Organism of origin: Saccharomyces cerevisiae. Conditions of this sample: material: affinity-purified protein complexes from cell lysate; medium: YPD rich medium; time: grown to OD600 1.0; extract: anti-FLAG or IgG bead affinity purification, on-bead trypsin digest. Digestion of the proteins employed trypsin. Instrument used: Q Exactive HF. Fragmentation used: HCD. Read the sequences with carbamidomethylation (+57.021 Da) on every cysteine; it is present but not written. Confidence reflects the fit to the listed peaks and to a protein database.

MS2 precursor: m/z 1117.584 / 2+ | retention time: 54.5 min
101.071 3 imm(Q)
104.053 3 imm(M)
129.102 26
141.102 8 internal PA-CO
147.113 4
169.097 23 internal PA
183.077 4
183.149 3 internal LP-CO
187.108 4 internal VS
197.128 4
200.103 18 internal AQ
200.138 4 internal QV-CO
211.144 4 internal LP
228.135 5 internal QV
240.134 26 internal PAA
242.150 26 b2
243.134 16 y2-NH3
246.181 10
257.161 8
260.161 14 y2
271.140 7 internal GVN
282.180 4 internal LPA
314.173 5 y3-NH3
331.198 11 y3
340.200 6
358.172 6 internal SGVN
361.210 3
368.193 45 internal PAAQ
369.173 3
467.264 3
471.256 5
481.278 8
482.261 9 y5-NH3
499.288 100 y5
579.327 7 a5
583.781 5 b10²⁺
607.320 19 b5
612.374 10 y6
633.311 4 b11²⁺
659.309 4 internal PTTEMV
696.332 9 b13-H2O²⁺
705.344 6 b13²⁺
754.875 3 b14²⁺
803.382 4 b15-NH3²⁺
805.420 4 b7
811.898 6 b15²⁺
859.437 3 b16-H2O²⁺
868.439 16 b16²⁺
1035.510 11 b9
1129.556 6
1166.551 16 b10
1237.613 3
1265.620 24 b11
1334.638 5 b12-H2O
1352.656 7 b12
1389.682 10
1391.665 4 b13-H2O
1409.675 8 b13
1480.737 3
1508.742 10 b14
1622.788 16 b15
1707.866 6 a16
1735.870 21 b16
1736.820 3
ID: LQVEHPTTEMVSGVNLPAAQL
Reliability: 90%
Close rivals: none found
Modified residues: none
Formula: C97H160N26O32S
Share of listed intensity explained: 84%
Bonds covered: 13 of 20
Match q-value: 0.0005
Observed mass: 2233.153 Da
Order not shown by the fragments: L1-Q2, V3-H5, P6-T7, T8-E9, P17-A18, Q20-L21